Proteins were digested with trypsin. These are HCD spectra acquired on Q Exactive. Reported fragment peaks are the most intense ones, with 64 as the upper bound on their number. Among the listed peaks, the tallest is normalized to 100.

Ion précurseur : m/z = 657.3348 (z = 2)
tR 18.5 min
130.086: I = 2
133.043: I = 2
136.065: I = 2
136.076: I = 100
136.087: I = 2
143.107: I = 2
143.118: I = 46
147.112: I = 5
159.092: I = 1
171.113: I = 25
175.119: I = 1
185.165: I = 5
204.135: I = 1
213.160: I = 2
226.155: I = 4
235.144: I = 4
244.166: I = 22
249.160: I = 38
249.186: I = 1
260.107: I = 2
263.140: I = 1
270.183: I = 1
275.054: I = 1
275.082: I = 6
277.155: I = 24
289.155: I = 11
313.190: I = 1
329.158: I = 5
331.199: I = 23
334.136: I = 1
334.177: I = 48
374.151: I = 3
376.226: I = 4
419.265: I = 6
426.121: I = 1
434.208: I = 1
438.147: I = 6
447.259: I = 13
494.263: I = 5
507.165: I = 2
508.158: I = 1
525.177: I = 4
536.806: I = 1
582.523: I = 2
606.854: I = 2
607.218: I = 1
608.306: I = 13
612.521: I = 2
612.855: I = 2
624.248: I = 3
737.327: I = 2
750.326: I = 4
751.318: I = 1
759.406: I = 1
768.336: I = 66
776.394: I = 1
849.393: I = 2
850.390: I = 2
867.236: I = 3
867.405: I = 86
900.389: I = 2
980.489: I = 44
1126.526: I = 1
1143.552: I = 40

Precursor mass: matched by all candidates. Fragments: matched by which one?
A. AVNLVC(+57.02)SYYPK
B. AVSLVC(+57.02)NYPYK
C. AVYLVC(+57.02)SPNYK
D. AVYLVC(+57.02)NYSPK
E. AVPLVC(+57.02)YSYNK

Pick D, AVYLVC(+57.02)NYSPK. For the b and y ions, the match counts are 4 for A, 3 for B, 10 for C, 13 for D and 3 for E.

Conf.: 99%
Matched peaks: 136.076 is imm Y, 867.405 is y7, 768.336 is y6, 334.177 is b3, 143.118 is a2, 980.489 is y8, 1143.552 is y9, 249.160 is int YL-CO, 171.113 is b2, 277.155 is int YL, 331.199 is y3, 244.166 is y2, 608.306 is y5, 447.259 is b4, 438.147 is int C(+57.02)NY, 275.082 is int C(+57.02)N, 419.265 is a4, 494.263 is y4, 147.112 is y1, 185.165 is int LV-CO, 750.326 is y6-H2O, 525.177 is int C(+57.02)NYS, 376.226 is int VYL, 226.155 is y2-H2O, 235.144 is int VY-CO, 374.151 is int VC(+57.02)N, 850.390 is y7-H2O 13C, 849.393 is y7-H2O, 133.043 is imm C(cam), 260.107 is int VC(+57.02), 213.160 is int LV, 130.086 is y1-NH3, 263.140 is int VY, 313.190 is y3-H2O, 1126.526 is y9-NH3, 434.208 is y7++